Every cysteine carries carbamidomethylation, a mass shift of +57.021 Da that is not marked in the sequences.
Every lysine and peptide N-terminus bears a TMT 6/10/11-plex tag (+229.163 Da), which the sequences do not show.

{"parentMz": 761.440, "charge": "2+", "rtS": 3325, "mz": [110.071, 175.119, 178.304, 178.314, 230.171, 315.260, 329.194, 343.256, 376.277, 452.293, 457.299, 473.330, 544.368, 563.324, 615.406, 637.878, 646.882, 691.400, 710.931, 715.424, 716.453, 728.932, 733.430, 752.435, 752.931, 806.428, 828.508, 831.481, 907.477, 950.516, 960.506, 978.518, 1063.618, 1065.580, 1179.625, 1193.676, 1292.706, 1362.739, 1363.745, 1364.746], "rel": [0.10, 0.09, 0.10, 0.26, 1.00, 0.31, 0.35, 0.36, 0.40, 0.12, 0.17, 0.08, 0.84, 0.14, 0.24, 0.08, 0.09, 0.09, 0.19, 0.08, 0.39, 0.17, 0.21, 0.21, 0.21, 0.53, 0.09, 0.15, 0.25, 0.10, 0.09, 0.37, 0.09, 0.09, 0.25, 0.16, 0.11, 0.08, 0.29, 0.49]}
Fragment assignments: 376.28 y_1 +K, 544.37 y_3 +PA, 615.41 y_4 +A, 716.45 y_5 +T, 831.48 y_6 +D, 1065.58 y_8 +SF, 1179.63 y_9 +N, 343.26 b_1 +I, 457.30 b_2 +N, 691.40 b_4 +SF, 806.43 b_5 +D, 907.48 b_6 +T, 978.52 b_7 +A, 960.51 b_7-H2O, 315.26 a_1, 950.52 a_7, 752.44 p-H2O²⁺, 752.93 p-NH3²⁺, 230.17 tag ion
Peptide: INSFDTAPAK (99%)
Modified residues: only the fixed ones | Calculated mass: 1520.8604 Da | Share of listed intensity explained: 64% | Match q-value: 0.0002 | Neutral mass: 1520.865 Da
Probably mixed in: GVVTEIIHDPGR (2+, m/z 761.43): 175.12 y_1, 329.19 y_3, 715.42 b_5, 828.51 b_6, 1193.68 b_9

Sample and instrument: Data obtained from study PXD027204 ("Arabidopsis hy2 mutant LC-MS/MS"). Taxon: Arabidopsis thaliana. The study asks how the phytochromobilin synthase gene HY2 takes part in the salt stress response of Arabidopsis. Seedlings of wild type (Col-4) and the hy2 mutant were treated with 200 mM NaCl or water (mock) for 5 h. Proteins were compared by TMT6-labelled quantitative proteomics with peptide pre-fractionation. Experimental condition: strain: Col-4; material: seedlings; genotype: wild type; medium: half-strength Murashige and Skoog, 1% sucrose, agar; fraction: 5. The proteins underwent trypsin digestion. Recorded with HCD fragmentation (instrument: Orbitrap Fusion Lumos).